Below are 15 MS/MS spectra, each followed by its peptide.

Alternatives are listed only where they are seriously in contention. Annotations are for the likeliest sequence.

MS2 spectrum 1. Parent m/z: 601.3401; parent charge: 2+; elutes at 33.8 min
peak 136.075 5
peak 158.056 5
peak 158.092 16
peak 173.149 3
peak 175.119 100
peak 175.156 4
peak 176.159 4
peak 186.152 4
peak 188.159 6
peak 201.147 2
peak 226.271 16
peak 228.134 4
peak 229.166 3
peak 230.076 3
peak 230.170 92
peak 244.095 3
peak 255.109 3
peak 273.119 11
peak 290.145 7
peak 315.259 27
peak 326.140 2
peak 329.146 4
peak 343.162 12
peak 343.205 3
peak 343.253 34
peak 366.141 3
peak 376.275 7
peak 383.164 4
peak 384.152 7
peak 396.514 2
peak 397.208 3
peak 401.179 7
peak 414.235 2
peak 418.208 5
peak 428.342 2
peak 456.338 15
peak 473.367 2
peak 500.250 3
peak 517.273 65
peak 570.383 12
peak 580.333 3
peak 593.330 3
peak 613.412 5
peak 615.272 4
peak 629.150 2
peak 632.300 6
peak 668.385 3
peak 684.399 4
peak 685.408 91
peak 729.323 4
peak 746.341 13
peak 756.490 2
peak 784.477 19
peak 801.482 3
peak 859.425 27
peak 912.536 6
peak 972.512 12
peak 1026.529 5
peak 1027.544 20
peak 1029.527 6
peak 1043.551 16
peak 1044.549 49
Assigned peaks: 175.119 (y1), 290.145 (y2), 418.208 (y3), 517.273 (y4), 632.300 (y5), 746.341 (y6), 859.425 (y7), 343.253 (b1), 456.338 (b2), 570.383 (b3), 685.408 (b4), 784.477 (b5), 912.536 (b6), 158.092 (y1-NH3), 273.119 (y2-NH3), 401.179 (y3-NH3), 500.250 (y4-NH3), 615.272 (y5-NH3), 668.385 (b4-NH3), 315.259 (a1), 428.342 (a2), 228.134 (int. LN), 230.076 (int. ND), 329.146 (int. NDV), 343.162 (int. LND), 230.170 (tag ion)
Assignment: [TMT6plex]-ILNDVQDR [99%]

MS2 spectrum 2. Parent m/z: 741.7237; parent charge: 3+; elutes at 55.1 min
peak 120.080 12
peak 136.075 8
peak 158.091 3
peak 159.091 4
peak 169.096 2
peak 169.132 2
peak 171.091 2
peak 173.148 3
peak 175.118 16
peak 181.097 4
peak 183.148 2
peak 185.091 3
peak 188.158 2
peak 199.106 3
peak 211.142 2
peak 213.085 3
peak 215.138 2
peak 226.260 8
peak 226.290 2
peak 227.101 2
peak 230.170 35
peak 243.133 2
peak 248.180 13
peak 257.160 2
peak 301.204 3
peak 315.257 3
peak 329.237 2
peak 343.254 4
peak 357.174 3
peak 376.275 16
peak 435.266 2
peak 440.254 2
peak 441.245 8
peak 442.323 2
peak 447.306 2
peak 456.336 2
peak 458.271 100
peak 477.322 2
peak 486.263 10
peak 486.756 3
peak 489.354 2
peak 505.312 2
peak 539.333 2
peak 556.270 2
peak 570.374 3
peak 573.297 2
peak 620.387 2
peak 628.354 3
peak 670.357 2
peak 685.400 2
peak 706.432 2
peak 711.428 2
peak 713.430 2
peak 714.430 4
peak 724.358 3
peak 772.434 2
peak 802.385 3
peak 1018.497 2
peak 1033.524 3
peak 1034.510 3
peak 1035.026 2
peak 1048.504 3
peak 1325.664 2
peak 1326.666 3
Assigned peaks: 376.275 (y1), 489.354 (y2), 573.297 (b7++), 802.385 (b11++), 159.091 (imm. W), 230.170 (tag ion)
Assignment: [TMT6plex]-WMAEIERDDIDMLK[TMT6plex] [90%]

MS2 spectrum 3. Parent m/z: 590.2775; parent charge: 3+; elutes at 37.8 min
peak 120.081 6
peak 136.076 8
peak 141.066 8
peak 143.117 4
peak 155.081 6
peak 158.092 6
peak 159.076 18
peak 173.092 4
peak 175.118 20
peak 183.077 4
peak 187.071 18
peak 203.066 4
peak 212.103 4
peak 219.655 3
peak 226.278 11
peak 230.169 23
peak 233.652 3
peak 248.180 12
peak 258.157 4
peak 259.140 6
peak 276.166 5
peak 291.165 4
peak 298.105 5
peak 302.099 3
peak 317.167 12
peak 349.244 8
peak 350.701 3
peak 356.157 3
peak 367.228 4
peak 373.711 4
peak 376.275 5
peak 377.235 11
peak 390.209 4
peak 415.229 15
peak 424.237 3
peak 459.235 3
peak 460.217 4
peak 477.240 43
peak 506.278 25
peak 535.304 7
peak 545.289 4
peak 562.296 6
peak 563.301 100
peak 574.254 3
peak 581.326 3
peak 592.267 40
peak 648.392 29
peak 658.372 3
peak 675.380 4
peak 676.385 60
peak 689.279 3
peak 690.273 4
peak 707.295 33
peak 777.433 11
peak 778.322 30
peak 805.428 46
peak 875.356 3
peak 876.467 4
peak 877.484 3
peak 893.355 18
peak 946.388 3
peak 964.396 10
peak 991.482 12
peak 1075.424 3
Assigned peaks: 175.118 (y1), 276.166 (y2), 390.209 (y3), 477.240 (y4), 592.267 (y5), 707.295 (y6), 778.322 (y7), 893.355 (y8), 964.396 (y9), 377.235 (b1), 506.278 (b2), 563.301 (b3), 676.385 (b4), 805.428 (b5), 876.467 (b6), 991.482 (b7), 158.092 (y1-NH3), 258.157 (y2-H2O), 259.140 (y2-NH3), 459.235 (y4-H2O), 460.217 (y4-NH3), 574.254 (y5-H2O), 689.279 (y6-H2O), 690.273 (y6-NH3), 875.356 (y8-H2O), 946.388 (y9-H2O), 1075.424 (y10-H2O), 545.289 (b3-H2O), 658.372 (b4-H2O), 349.244 (a1), 535.304 (a3), 648.392 (a4), 777.433 (a5), 159.076 (int. EG-CO), 187.071 (int. EG), 203.066 (int. DS), 302.099 (int. DAD), 120.081 (imm. F), 230.169 (tag ion)
Assignment: [TMT6plex]-FEGLEADADDSNTR [99%]

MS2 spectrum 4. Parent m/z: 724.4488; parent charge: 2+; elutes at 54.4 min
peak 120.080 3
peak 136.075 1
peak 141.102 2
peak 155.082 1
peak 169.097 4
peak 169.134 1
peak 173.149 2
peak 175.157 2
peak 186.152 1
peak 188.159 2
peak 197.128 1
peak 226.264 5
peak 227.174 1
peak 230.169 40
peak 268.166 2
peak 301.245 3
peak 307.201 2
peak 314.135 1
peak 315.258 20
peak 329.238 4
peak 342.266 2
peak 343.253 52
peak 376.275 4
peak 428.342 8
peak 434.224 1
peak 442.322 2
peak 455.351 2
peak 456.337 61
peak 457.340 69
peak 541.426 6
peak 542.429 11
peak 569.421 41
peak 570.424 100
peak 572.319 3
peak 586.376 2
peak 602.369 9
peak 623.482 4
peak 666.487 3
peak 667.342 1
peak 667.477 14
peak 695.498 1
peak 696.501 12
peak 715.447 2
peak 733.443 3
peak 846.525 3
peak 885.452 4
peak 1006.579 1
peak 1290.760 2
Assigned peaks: 376.275 (y1), 602.369 (y3), 715.447 (y4), 1006.579 (y7), 329.238 (b1), 442.322 (b2), 586.376 (b4), 733.443 (b5), 846.525 (b6), 301.245 (a1), 120.080 (imm. F), 230.169 (tag ion)
Assignment: [TMT6plex]-VLGSFLPEK[TMT6plex] [90%]

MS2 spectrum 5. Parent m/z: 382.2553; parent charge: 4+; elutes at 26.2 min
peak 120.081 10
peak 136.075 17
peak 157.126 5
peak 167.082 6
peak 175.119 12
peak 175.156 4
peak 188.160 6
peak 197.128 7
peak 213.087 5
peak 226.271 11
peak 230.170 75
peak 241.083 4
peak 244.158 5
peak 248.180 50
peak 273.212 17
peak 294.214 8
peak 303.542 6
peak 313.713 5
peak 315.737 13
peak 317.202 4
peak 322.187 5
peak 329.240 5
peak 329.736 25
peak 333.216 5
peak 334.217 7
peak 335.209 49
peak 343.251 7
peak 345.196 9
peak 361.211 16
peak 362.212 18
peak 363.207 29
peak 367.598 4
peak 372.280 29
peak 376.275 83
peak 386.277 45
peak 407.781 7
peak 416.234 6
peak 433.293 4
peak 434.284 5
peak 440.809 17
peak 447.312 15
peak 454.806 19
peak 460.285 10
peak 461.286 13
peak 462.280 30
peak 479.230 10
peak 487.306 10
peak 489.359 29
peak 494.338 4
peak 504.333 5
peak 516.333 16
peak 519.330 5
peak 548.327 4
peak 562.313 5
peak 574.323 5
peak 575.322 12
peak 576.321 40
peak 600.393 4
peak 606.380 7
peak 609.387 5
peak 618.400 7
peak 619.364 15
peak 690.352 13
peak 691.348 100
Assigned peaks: 376.275 (y1), 489.359 (y2), 618.400 (y3), 294.214 (b1++), 329.736 (b2++), 386.277 (b3++), 454.806 (b4++), 303.542 (b4+++), 519.330 (b5++), 600.393 (y3-H2O), 461.286 (y6-H2O++), 322.187 (int. ALH), 230.170 (tag ion)
Assignment: [TMT6plex]-K[TMT6plex]ALHELK[TMT6plex] [99%]

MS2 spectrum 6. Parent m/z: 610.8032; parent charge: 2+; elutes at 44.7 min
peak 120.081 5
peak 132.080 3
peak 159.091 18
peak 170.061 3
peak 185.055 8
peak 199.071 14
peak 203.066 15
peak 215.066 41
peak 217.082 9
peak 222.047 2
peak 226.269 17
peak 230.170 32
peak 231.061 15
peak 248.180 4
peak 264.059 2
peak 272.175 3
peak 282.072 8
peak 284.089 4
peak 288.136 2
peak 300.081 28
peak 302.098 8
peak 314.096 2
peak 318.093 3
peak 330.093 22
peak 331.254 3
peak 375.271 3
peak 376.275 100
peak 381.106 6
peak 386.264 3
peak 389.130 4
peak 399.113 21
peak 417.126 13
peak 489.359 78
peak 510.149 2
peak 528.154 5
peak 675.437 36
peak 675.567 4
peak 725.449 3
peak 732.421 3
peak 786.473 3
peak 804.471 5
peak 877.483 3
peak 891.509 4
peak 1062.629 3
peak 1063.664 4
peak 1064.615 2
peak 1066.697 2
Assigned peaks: 376.275 (y1), 489.359 (y2), 675.437 (y3), 891.509 (y5), 215.066 (b2), 330.093 (b3), 417.126 (b4), 786.473 (y4-H2O), 399.113 (b4-H2O), 528.154 (b5-H2O), 302.098 (a3), 389.130 (a4), 185.055 (int. DS-H2O), 199.071 (int. SE-H2O), 203.066 (int. DS), 217.082 (int. SE), 231.061 (int. DD), 300.081 (int. DDS-H2O), 318.093 (int. DDS), 159.091 (imm. W), 230.170 (tag ion)
Assignment: [Acetyl]-GDDSEWLK[TMT6plex] [99%]

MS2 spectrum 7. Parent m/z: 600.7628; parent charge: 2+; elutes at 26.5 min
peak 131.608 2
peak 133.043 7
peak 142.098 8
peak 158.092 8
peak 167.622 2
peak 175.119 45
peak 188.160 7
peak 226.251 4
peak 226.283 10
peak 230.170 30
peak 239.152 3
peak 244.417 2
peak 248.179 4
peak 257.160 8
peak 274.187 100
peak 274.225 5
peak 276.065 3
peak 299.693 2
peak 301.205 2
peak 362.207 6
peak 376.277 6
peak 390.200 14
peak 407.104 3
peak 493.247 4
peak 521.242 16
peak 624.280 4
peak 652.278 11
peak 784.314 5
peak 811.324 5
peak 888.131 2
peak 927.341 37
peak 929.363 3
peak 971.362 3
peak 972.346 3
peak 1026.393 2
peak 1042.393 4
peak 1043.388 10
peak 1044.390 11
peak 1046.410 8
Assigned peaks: 175.119 (y1), 274.187 (y2), 811.324 (y6), 390.200 (b1), 521.242 (b2), 652.278 (b3), 927.341 (b5), 1026.393 (b6), 158.092 (y1-NH3), 257.160 (y2-NH3), 362.207 (a1), 493.247 (a2), 624.280 (a3), 276.065 (int. C[Carbamidomethyl]D), 407.104 (int. MC[Carbamidomethyl]D), 133.043 (imm. C(cam)), 230.170 (tag ion)
Assignment: [TMT6plex]-C[Carbamidomethyl]MMC[Carbamidomethyl]DVR [95%]

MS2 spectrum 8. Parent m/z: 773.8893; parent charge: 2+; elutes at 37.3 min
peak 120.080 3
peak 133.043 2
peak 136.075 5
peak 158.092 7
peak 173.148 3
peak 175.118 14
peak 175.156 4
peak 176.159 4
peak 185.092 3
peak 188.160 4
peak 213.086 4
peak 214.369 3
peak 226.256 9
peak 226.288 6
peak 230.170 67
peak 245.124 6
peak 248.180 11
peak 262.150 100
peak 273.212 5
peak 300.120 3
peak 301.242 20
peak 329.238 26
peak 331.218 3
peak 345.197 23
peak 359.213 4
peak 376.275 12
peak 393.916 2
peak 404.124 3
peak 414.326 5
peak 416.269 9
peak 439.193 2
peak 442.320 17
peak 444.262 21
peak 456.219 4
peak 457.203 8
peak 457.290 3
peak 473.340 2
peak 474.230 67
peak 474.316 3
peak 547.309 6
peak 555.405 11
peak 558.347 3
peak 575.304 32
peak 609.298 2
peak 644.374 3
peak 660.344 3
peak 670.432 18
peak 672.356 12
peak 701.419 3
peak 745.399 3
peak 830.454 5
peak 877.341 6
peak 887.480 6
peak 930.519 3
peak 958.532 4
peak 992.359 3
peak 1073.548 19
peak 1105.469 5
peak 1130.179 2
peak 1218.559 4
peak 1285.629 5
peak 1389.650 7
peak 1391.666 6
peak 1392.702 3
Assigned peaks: 175.118 (y1), 262.150 (y2), 474.230 (y4), 877.341 (y8), 992.359 (y9), 1105.469 (y10), 329.238 (b1), 442.320 (b2), 555.405 (b3), 670.432 (b4), 830.454 (b5), 887.480 (b6), 958.532 (b7), 1073.548 (b8), 1285.629 (b10), 158.092 (y1-NH3), 245.124 (y2-NH3), 456.219 (y4-H2O), 457.203 (y4-NH3), 301.242 (a1), 414.326 (a2), 185.092 (int. DP-CO), 213.086 (int. DP), 300.120 (int. PDS), 404.124 (int. DC[Carbamidomethyl]GA), 133.043 (imm. C(cam)), 230.170 (tag ion)
Assignment: [TMT6plex]-VLLDC[Carbamidomethyl]GADPDSR [99%]

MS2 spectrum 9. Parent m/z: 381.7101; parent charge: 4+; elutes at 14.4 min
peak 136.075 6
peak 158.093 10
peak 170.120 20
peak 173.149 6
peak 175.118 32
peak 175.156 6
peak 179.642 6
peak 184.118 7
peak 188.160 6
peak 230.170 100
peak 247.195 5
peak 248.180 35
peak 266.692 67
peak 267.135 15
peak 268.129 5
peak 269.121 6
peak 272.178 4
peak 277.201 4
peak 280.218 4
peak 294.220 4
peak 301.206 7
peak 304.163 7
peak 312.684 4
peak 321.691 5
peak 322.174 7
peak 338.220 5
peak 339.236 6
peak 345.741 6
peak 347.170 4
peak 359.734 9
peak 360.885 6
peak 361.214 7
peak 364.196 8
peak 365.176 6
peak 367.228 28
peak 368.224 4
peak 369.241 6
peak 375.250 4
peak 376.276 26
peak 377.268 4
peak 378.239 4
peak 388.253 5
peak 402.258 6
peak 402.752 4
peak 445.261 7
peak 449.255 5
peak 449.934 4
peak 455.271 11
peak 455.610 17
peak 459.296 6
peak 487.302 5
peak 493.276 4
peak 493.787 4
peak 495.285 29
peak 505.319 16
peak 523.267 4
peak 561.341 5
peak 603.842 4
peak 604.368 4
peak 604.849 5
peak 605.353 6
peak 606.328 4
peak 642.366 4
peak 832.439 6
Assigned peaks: 376.276 (y1), 505.319 (y2), 642.366 (y3), 321.691 (y3++), 367.228 (b1), 184.118 (b1++), 312.684 (b4++), 487.302 (y2-H2O), 339.236 (a1), 230.170 (tag ion)
Assignment: [TMT6plex]-HLSGEEHEK[TMT6plex] [90%]

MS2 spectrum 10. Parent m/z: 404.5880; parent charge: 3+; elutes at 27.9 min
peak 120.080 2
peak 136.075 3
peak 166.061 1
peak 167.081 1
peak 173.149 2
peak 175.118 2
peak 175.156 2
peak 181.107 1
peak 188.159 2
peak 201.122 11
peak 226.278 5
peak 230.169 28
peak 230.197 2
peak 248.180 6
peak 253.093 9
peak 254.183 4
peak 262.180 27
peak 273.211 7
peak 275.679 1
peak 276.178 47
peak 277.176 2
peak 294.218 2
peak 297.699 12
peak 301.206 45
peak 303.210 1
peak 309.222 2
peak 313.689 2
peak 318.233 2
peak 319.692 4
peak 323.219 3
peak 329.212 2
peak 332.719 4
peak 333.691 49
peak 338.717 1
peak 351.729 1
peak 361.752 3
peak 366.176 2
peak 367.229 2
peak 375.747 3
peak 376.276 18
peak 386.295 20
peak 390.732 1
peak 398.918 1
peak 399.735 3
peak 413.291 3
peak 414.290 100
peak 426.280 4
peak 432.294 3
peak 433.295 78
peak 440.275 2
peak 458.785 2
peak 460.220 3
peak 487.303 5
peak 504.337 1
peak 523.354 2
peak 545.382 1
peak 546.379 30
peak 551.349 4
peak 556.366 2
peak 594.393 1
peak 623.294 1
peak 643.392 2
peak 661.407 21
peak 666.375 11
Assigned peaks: 376.276 (y1), 433.295 (y2), 546.379 (y3), 661.407 (y4), 399.735 (y5++), 301.206 (b1), 414.290 (b2), 551.349 (b3), 276.178 (b3++), 666.375 (b4), 333.691 (b4++), 643.392 (y4-H2O), 390.732 (y5-H2O++), 273.211 (a1), 386.295 (a2), 523.354 (a3), 253.093 (int. HD), 366.176 (int. IHD), 230.169 (tag ion)
Assignment: [TMT6plex]-AIHDLGK[TMT6plex] [99%]

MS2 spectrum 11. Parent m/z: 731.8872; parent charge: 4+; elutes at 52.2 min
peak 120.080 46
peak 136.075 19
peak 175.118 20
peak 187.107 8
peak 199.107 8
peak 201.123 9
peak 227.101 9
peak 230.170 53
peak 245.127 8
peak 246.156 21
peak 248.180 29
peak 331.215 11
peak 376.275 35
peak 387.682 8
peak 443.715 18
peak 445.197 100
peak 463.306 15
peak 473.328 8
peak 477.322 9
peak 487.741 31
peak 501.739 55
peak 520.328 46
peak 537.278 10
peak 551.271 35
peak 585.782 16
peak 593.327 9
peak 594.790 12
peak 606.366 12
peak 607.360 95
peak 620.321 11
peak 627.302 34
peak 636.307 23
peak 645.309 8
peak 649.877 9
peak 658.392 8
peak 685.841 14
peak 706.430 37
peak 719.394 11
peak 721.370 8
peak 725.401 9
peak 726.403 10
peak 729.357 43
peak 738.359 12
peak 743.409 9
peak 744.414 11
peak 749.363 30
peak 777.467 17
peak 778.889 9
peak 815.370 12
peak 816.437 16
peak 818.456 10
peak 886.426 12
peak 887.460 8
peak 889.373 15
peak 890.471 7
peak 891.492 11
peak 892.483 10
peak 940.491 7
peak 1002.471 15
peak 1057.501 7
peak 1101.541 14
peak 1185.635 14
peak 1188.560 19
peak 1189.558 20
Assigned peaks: 376.275 (y1), 463.306 (y2), 520.328 (y3), 607.360 (y4), 706.430 (y5), 777.467 (y6), 725.401 (y13++), 818.456 (y15++), 387.682 (b4++), 889.373 (b5), 445.197 (b5++), 1002.471 (b6), 501.739 (b6++), 1101.541 (b7), 551.271 (b7++), 1188.560 (b8), 594.790 (b8++), 645.309 (b9++), 738.359 (b11++), 585.782 (b8-H2O++), 636.307 (b9-H2O++), 685.841 (b10-H2O++), 729.357 (b11-H2O++), 778.889 (b12-H2O++), 187.107 (int. VS), 201.123 (int. TV), 136.075 (imm. Y), 230.170 (tag ion), 1189.558 (b8 13C)
Assignment: [TMT6plex]-YEHDDIVSTVSVLSSGTQAVSGSK[TMT6plex] [99%]

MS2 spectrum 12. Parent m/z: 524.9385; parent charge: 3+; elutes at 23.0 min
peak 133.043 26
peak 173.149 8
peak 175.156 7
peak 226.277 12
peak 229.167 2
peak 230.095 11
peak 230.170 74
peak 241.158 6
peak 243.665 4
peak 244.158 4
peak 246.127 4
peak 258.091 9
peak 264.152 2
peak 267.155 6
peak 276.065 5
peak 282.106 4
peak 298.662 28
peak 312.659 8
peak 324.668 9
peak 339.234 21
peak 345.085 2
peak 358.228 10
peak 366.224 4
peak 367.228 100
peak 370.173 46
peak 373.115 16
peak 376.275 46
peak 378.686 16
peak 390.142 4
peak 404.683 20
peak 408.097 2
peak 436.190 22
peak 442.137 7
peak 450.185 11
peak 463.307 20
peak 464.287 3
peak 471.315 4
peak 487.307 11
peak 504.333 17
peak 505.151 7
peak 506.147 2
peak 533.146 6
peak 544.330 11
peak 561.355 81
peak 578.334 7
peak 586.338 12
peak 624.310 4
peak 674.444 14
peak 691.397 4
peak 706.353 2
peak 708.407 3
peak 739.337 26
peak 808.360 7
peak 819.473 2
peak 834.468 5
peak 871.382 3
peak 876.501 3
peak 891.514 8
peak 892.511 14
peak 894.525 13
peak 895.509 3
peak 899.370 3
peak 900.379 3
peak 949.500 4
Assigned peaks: 376.275 (y1), 504.333 (y2), 561.355 (y3), 674.444 (y4), 834.468 (y5), 949.500 (y6), 367.228 (b1), 624.310 (b3), 312.659 (b3++), 739.337 (b4), 370.173 (b4++), 899.370 (b5), 450.185 (b5++), 487.307 (y2-NH3), 244.158 (y2-NH3++), 544.330 (y3-NH3), 339.234 (a1), 230.095 (int. PC[Carbamidomethyl]-CO), 258.091 (int. PC[Carbamidomethyl]), 276.065 (int. C[Carbamidomethyl]D), 373.115 (int. PC[Carbamidomethyl]D), 533.146 (int. PC[Carbamidomethyl]DC[Carbamidomethyl]), 133.043 (imm. C(cam)), 230.170 (tag ion), 900.379 (b5 13C)
Assignment: [TMT6plex]-HPC[Carbamidomethyl]DC[Carbamidomethyl]LGQK[TMT6plex] [99%]

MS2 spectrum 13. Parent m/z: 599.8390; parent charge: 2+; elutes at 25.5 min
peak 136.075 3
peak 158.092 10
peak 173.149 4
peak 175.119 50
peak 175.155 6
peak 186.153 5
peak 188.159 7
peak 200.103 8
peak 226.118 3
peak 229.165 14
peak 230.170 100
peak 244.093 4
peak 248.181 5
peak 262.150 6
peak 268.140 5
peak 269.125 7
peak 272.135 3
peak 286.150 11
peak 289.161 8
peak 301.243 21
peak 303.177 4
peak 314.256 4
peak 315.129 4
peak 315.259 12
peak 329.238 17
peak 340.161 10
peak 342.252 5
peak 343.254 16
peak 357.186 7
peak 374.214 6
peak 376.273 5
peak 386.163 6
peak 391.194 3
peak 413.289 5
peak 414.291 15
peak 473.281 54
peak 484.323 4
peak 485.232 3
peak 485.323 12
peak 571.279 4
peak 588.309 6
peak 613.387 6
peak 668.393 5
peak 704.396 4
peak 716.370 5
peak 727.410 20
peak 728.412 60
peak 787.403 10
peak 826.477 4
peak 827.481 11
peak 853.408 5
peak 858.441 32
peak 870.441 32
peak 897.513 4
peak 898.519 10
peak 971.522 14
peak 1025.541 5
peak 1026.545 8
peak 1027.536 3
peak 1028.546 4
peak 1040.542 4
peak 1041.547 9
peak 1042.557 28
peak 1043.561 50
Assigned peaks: 175.119 (y1), 289.161 (y2), 588.309 (y5), 716.370 (y6), 870.441 (y8), 329.238 (b1), 668.393 (b5), 158.092 (y1-NH3), 272.135 (y2-NH3), 571.279 (y5-NH3), 853.408 (y8-NH3), 301.243 (a1), 340.161 (int. PGQG), 230.170 (tag ion)
Assignment: [TMT6plex]-VPGQGLENR [99%]

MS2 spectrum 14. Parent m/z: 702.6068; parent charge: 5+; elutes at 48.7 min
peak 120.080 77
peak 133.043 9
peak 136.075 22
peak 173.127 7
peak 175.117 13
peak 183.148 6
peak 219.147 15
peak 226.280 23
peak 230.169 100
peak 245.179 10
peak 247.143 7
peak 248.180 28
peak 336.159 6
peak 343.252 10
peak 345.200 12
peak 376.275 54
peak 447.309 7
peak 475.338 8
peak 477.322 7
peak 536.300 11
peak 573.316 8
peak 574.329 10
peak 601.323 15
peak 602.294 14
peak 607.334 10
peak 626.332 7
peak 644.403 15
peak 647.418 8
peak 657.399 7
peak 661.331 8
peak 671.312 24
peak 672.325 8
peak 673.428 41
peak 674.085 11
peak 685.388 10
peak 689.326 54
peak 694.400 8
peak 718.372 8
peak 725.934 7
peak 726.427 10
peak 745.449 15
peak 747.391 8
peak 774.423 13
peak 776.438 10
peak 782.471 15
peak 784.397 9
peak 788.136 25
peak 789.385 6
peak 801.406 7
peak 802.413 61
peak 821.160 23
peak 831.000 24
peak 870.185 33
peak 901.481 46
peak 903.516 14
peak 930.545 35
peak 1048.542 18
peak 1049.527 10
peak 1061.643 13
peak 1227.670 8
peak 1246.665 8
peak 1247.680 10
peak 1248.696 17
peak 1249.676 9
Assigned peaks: 376.275 (y1), 475.338 (y2), 930.545 (y6), 644.403 (y7++), 725.934 (y8++), 782.471 (y9++), 831.000 (y10++), 673.428 (y11+++), 745.449 (y13+++), 788.136 (y14+++), 821.160 (y15+++), 870.185 (y16+++), 602.294 (b3), 689.326 (b4), 802.413 (b5), 901.481 (b6), 1048.542 (b7), 671.312 (b4-H2O), 784.397 (b5-H2O), 661.331 (a4), 774.423 (a5), 219.147 (int. VF-CO), 247.143 (int. VF), 120.080 (imm. F), 136.075 (imm. Y), 230.169 (tag ion)
Assignment: [TMT6plex]-NEESLVFVQTDK[TMT6plex]PIYK[TMT6plex]PEQTVK[TMT6plex] [99%]

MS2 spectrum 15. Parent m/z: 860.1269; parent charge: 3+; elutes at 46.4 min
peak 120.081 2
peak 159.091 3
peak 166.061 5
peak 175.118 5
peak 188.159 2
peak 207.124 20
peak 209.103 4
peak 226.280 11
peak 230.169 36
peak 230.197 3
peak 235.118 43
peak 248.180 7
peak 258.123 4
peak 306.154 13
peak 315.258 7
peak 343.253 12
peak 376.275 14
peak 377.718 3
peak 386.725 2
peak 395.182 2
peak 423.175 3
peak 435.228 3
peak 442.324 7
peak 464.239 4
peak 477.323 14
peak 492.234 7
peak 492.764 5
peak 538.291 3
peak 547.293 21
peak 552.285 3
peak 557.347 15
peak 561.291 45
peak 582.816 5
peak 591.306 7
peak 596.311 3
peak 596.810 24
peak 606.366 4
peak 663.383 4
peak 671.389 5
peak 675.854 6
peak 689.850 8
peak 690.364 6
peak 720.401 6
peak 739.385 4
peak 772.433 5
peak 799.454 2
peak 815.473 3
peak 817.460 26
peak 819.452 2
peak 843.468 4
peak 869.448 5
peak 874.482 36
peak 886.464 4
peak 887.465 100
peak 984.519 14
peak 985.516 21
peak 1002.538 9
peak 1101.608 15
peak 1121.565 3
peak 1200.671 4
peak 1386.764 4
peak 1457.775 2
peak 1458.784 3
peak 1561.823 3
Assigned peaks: 376.275 (y1), 477.323 (y2), 606.366 (y3), 663.383 (y4), 720.401 (y5), 817.460 (y6), 874.482 (y7), 1002.538 (y8), 1101.608 (y9), 1200.671 (y10), 1386.764 (y11), 343.253 (b1), 442.324 (b2), 557.347 (b3), 671.389 (b4), 772.433 (b5), 887.465 (b6), 984.519 (b7), 1121.565 (b8), 561.291 (b8++), 596.810 (b9++), 689.850 (b10++), 739.385 (b11++), 799.454 (y6-H2O), 985.516 (y8-NH3), 492.764 (y8-H2O++), 869.448 (b6-H2O), 552.285 (b8-H2O++), 315.258 (a1), 207.124 (int. PH-CO), 209.103 (int. HA), 235.118 (int. PH), 258.123 (int. AW), 306.154 (int. PHA), 395.182 (int. HAW), 492.234 (int. PHAW), 591.306 (int. PHAWV), 159.091 (imm. W), 230.169 (tag ion)
Assignment: [TMT6plex]-LVDNTDPHAWVVQGPGGETK[TMT6plex] [99%]

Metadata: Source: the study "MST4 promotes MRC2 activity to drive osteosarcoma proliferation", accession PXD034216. Biological source: Homo sapiens. Sample details: strain: SaOS-2; material: osteosarcoma cells; tmt mix: MST4 overexpression and empty vector control, three replicates each. Proteins were proteolysed with trypsin. The mass spectrometer used was Orbitrap Fusion, with HCD as the fragmentation method.